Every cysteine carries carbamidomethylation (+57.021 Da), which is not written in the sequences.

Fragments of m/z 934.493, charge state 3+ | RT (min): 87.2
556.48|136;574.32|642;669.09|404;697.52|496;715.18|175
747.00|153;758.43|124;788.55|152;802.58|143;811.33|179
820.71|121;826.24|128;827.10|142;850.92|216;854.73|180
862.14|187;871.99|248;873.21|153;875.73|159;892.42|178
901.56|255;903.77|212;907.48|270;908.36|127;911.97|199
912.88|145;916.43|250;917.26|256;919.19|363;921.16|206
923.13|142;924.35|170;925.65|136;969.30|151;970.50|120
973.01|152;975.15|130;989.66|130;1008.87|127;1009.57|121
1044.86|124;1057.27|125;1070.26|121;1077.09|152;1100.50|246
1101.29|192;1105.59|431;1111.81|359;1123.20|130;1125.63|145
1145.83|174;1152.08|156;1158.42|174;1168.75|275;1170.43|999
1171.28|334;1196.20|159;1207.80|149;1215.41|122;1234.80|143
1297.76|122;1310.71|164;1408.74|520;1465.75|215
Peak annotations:
556.48	y10++
574.32	y5
669.09	y12++
697.52	y13++
747.00	y14++
788.55	y7
811.33	y15++
875.73	y16++
901.56	y8
919.19	y17++
1057.27	y19++
1100.50	y20++
1105.59	b20-H2O++
1111.81	y10
1408.74	b12
1465.75	b13
Sequences that fit:
1. DFILISEFSEQVGPQPLLTIPNDTK, probability 0.99
Modifications: none
Formula: C128H201N29O41
Intensity explained: 35%
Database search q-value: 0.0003
Source protein: Guanine nucleotide exchange protein SMCR8 (Smcr8, Q3UMB5)
Protein's organism: Mus musculus
Measured neutral mass: 2800.457 Da
Order not shown by the fragments: D1-I5, E7-F8, P14-Q15, P16-L17, T19-I20, P21-K25

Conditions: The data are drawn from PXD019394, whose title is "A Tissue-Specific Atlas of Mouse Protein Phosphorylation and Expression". Species of origin: Mus musculus. The sample: run type: fraction series; material: brain; extract: whole proteome, in-gel tryptic digest; fraction: 4. Protease: trypsin. The instrument was LTQ Orbitrap, and the fragmentation method was CID. Fragment tolerance: 0.5 m/z.